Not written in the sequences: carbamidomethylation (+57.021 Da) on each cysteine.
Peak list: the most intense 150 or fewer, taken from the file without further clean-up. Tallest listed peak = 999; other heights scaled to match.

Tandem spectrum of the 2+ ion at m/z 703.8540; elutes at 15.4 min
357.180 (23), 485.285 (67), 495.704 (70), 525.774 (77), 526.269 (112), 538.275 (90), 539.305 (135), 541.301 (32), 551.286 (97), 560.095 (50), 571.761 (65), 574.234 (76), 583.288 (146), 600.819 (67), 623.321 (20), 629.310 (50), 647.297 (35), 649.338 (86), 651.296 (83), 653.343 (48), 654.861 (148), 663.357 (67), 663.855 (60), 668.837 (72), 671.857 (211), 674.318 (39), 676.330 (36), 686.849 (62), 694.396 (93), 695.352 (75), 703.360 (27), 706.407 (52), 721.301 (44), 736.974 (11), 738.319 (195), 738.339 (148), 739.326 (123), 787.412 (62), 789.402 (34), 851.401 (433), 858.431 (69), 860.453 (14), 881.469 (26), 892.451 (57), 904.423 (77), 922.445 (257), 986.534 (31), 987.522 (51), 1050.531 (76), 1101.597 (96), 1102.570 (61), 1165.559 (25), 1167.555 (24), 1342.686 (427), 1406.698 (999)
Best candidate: AAVDKALSNNM[Oxidation]TR
Match probability: 99%
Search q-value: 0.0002
Precursor neutral mass: 1405.693 Da
Order not shown by the fragments: A1-V3, N9-R13
Identified fragments:
| m/z | ion |
|---|---|
| 851.401 | y7 |
| 922.445 | y8 |
| 671.857 | prec-CH4SO++ |
| 738.319 | y6 |
| 583.288 | y10++ |
| 739.326 | y6 isotope |
| 551.286 | y10-CH4SO++ |
| 651.296 | y5 |
| 525.774 | y9++ |
| 904.423 | y8-H2O |
| 1050.531 | y9 |
| 695.352 | prec-NH3++ |
| 787.412 | y7-CH4SO |
| 721.301 | y6-NH3 |
| 1165.559 | y10 |
| 357.180 | b4 |

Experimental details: Species listed for the study: Saccharomyces cerevisiae and Escherichia coli str. K-12 substr. W3110. Digestion was done with trypsin. Instrument | Bruker Daltonics timsTOF series.